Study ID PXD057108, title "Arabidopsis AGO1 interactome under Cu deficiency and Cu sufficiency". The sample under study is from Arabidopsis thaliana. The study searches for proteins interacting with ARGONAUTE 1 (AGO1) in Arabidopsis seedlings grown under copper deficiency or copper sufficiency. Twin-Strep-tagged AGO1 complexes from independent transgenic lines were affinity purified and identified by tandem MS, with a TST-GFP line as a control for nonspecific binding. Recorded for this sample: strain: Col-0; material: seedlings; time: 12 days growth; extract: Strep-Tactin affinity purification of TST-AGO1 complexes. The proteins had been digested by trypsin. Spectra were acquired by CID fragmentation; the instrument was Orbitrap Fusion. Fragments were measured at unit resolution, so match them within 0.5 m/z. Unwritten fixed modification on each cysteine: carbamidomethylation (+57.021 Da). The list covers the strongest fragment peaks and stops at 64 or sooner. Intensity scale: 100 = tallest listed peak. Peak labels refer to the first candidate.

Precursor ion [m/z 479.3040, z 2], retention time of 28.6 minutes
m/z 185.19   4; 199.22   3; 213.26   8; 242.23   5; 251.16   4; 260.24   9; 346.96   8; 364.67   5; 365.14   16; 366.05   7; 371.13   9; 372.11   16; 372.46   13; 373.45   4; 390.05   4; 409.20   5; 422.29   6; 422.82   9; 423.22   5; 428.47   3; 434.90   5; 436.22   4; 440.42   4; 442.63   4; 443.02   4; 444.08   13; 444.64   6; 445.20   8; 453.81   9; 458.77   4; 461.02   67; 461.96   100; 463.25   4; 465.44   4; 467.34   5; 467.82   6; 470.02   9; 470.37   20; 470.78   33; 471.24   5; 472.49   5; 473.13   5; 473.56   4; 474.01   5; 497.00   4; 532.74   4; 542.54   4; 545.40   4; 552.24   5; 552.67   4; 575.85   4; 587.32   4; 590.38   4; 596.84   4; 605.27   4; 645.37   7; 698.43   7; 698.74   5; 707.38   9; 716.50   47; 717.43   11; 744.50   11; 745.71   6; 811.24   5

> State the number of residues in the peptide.
The peptide has 8 residues.

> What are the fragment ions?
260.24 y2; 587.32 y5; 716.50 y6; 422.82 y7^2; 371.13 b3; 717.43 y6 iso1

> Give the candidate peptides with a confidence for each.
IKEVVEIK - firm, 98%

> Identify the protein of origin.
Protein CASP (CASP, Q9LS42), residues 186 to 193 (not unique: other genes encoding it, 2).

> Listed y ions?
y2, y5, y6 and y7.